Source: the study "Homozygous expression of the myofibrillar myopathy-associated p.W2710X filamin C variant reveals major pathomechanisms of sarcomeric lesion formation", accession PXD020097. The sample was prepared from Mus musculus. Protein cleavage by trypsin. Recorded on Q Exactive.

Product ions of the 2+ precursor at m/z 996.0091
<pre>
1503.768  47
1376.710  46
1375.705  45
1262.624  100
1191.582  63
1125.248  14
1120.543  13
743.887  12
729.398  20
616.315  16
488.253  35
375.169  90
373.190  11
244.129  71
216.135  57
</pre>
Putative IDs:
1) [Carbamidomethyl]-SVMLQIAATELEKEESR: 0.35
Fragment assignments: 1262.624 is y11+; 375.169 is b3+; 244.129 is b2+; 1191.582 is y10+; 216.135 is a2+; 1503.768 is y13+; 1376.710 is y12+ iso1; 1375.705 is y12+; 488.253 is b4+; 729.398 is b6+; 616.315 is b5+; 1120.543 is y9+; 373.190 is int. MLQ